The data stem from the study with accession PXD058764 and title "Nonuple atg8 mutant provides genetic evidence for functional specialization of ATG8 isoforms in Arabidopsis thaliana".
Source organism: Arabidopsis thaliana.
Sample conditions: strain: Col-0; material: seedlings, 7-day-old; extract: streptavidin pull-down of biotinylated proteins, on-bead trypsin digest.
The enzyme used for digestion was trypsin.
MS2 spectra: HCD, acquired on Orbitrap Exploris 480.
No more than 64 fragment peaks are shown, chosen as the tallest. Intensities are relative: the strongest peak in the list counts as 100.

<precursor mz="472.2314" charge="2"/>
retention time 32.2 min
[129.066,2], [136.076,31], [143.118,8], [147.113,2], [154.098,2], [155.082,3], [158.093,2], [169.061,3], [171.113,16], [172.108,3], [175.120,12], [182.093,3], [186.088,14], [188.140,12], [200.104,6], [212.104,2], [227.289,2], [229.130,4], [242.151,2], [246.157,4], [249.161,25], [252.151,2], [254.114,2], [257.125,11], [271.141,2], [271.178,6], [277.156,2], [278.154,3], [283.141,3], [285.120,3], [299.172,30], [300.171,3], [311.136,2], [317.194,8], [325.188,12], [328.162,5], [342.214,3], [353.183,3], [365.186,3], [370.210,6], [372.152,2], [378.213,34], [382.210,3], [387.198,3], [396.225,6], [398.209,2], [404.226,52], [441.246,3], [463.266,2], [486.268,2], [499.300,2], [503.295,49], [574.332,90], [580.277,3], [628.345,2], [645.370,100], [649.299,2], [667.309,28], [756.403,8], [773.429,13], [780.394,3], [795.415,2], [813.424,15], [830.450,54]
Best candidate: YISGSASMK (0.80) / none of these (0.20)
Precursor neutral mass: 942.448 Da
Annotated peaks:
ion	m/z
imm. Y	136.08
y7	667.31
a2	249.16
y3	365.19
y8	780.39
y6	580.28
y2	278.15
y1	147.11
b2	277.16
y7-H2O	649.30